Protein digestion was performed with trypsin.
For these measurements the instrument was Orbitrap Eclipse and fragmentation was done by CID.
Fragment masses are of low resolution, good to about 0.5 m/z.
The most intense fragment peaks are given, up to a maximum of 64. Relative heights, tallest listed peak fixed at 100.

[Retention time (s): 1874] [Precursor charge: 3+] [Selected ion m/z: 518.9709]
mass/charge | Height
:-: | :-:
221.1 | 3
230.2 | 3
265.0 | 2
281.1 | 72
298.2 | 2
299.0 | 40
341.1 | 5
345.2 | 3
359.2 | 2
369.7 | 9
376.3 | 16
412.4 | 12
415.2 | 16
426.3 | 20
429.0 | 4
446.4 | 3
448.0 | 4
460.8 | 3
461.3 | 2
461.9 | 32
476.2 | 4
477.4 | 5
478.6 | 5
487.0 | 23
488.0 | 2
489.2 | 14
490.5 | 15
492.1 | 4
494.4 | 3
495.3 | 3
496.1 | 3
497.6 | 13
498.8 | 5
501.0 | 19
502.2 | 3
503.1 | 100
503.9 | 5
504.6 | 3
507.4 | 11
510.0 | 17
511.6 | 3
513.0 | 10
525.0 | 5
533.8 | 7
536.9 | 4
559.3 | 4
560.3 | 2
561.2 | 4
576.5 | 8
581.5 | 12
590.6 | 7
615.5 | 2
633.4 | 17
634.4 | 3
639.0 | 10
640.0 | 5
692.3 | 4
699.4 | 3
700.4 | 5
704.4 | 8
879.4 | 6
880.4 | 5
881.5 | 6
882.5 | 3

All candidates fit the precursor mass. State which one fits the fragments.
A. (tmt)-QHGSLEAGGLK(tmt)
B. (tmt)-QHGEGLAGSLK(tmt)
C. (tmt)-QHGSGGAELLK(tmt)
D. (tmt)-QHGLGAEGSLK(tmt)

B, (tmt)-QHGEGLAGSLK(tmt). The counts of b and y ions that match are 8 for A, 14 for B, 9 for C and 10 for D.

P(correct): 0.99
Peak identities: 461.9 b7++ | 426.3 b6++ | 633.4 y4 | 376.3 y1 | 490.5 b8++ | 489.2 y2 | 581.5 b10-H2O++ | 513.0 parent-H2O+++ | 369.7 b5++ | 704.4 y5 | 576.5 y3 | 533.8 b9++ | 634.4 y4 isotope | 495.3 b2